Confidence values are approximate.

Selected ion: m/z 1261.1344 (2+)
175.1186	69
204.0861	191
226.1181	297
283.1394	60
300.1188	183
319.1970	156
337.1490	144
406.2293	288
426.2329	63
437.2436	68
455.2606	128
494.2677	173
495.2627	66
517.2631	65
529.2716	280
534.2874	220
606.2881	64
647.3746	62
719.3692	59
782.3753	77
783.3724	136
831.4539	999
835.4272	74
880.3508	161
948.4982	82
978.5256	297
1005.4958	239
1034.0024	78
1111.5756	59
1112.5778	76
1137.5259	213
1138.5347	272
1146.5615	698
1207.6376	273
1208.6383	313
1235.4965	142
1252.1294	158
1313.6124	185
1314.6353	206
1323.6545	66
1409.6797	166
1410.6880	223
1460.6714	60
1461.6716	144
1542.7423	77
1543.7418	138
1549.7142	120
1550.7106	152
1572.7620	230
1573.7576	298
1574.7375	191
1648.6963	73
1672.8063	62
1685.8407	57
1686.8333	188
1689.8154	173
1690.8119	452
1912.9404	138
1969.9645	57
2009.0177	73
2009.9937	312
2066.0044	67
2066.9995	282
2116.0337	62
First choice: KTPQGPPEIYSDTQ[+0.9840]FPSLQSTAK
Probability correct: 50%
Measured neutral mass: 2520.254 Da
Fragment assignments:
831.4539: y8
1146.5615: y21^2
1690.8119: b15
1208.6383: y11
2009.9937: y18
1573.7576: y14
226.1181: int. PQ
978.5256: y9
406.2293: y4
2066.9995: y19
1005.4958: y18^2
1410.6880: y13
534.2874: y5
1686.8333: y15
1313.6124: b12
494.2677: b5-H2O
1252.1294: precursor-H2O^2
319.1970: y3
1543.7418: b14
1912.9404: y17
455.2606: b4
948.4982: b9
1034.0024: y19^2
1112.5778: b10+i
835.4272: b8
437.2436: b4-H2O
495.2627: b5-NH3
1323.6545: y12
517.2631: y5-NH3
606.2881: int. PQGPPE
426.2329: int. PSLQ
647.3746: y6
2116.0337: b19
1672.8063: b15-H2O
283.1394: int. PQG
1111.5756: b10
1969.9645: b18-H2O

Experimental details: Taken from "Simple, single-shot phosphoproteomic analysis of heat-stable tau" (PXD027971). The study's record names Macaca mulatta and Rattus norvegicus. Sample details: material: dorsolateral prefrontal cortex; time: 25.3 years of age; age group: aged; extract: heat-stable fraction, total lysate (unenriched). The proteins were cleaved with trypsin. What were the spectra measured on? Q Exactive.